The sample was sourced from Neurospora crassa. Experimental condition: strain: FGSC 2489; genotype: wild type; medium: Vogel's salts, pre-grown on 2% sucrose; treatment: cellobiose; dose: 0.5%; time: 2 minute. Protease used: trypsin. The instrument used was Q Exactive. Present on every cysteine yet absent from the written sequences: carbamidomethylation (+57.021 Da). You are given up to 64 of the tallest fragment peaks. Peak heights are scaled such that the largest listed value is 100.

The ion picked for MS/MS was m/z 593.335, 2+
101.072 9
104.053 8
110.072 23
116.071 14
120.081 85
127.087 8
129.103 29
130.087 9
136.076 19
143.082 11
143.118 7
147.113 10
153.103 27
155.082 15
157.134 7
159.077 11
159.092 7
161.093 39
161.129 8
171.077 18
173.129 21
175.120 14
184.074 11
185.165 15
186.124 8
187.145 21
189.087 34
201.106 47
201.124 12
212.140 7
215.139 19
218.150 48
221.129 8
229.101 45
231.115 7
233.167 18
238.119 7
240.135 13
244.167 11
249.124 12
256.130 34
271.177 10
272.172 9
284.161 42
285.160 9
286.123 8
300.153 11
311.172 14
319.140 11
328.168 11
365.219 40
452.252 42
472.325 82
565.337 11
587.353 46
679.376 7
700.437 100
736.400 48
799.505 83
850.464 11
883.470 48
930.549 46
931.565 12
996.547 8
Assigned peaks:
mz,ion
472.325,y4
587.353,y5 +D
700.437,y6 +L
799.505,y7 +V
930.549,y8 +M
159.077,b2 +TG
256.130,b3 +P
271.177,y2-NH3
238.119,b3-H2O
286.123,int GPM
328.168,int PMV
104.053,imm M
Best match: TGPMVLDALVR[Methyl] (confidence 0.30); TGPMVLD[Methyl]ALVR (confidence 0.20)
The site of the modification is ambiguous.
Measured neutral mass: 1184.655 Da